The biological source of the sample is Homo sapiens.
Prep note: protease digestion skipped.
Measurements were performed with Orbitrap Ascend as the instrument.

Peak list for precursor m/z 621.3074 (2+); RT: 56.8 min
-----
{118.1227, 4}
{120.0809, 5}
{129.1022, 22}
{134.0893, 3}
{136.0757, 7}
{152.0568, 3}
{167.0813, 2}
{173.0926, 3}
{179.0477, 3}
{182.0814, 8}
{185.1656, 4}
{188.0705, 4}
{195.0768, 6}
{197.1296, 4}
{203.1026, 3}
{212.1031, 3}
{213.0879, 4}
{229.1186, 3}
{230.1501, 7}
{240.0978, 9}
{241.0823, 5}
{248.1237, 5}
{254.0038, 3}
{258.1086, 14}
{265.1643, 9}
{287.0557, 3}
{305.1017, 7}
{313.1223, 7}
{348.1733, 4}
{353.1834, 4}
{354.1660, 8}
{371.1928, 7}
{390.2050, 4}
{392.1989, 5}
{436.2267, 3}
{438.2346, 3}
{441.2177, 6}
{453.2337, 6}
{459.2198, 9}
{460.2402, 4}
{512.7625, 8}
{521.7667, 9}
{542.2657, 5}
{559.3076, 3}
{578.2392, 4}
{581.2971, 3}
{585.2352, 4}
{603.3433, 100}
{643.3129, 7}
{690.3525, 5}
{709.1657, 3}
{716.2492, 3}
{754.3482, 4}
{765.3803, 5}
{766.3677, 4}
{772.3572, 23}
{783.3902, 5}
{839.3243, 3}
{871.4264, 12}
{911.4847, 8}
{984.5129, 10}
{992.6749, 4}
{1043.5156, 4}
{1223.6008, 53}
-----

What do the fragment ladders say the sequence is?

The precursor at m/z 621.3074 with charge 2+ has a neutral mass of 1240.600 Da.

y ladder from the C-terminus, baseline water + proton = 19.018:
y1 182.0814: +163.0636 = Y
y2 313.1223: +131.0409 = M
y3 441.2177: +128.0954 = K
y4 542.2657: +101.0480 = T
y5 643.3129: +101.0472 = T
y6 772.3572: +129.0443 = E
y7 871.4264: +99.0692 = V
y8 984.5129: +113.0865 = L/I
From the end of the y ladder to the whole peptide (MH+): 257.09 = a mass that would fit E + Q

Series: b; read from: N-terminus; start: a proton (1.007):
b2 258.1086: +257.1013 = a mass that would fit A + W, or E + Q
b3 371.1928: +113.0842 = L/I

Result: <257.1013>LVETTKMY, incomplete where a mass is shown. Read L as L or I.

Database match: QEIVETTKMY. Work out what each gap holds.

The gap of 257.1013 is QE, calculated 257.101.
Peptide mass: 1240.601 Da (calculated).

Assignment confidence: 99%
Identified fragments: 772.3572 (y6), 258.1086 (b2), 871.4264 (y7), 984.5129 (y8), 521.7667 (b9-H2O^2), 240.0978 (b2-H2O), 911.4847 (b8-H2O), 182.0814 (y1), 354.1660 (b3-NH3), 371.1928 (b3), 643.3129 (y5), 313.1223 (y2), 136.0757 (imm(Y)), 453.2337 (b4-NH3), 441.2177 (y3), 783.3902 (b7-H2O), 241.0823 (b2-NH3), 542.2657 (y4), 754.3482 (y6-H2O), 353.1834 (b3-H2O), 460.2402 (int. ETTK), 1043.5156 (b9-NH3), 581.2971 (b5-H2O)